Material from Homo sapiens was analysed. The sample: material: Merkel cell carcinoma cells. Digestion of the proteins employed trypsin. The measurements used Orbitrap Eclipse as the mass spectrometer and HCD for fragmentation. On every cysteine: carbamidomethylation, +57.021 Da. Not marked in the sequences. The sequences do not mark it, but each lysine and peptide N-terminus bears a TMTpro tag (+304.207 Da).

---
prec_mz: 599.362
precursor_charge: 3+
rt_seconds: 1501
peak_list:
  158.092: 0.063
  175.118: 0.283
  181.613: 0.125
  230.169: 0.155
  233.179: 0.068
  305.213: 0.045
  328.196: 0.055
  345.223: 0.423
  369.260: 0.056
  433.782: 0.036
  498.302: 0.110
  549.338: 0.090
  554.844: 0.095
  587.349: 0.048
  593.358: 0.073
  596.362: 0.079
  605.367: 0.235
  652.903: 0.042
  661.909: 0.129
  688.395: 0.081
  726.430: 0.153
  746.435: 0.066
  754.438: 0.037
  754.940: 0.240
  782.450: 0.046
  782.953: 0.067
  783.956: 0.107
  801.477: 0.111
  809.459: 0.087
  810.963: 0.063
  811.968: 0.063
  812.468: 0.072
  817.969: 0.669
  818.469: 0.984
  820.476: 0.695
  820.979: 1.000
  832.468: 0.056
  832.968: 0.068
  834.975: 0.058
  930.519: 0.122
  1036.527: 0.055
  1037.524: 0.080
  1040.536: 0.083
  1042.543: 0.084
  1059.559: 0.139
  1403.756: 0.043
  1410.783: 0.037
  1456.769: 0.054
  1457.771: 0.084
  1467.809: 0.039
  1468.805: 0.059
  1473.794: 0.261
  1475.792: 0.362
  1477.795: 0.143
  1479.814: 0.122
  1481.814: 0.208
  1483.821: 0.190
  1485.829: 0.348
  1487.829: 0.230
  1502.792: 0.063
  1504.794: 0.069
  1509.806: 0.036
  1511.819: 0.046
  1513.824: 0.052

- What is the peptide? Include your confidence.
  KEELTLEGIR, probability 99%

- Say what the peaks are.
  175.118  y1
345.223  y3
587.349  y5
688.395  y6
801.477  y7
930.519  y8
1059.559  y9
369.260  b1 2+
433.782  b2 2+
498.302  b3 2+
554.844  b4 2+
605.367  b5 2+
661.909  b6 2+
726.430  b7 2+
754.940  b8 2+
158.092  y1-NH3
328.196  y3-NH3
1042.543  y9-NH3
596.362  b5-H2O 2+
652.903  b6-H2O 2+
746.435  b8-NH3 2+
593.358  precursor-H2O 3+
305.213  whole tag

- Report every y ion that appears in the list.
  y1, y3, y5, y6, y7, y8 and y9.

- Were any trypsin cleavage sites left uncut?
  1: after K1.

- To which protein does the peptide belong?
  Eukaryotic initiation factor 4A-I (EIF4A1, P60842), residues 238 to 247.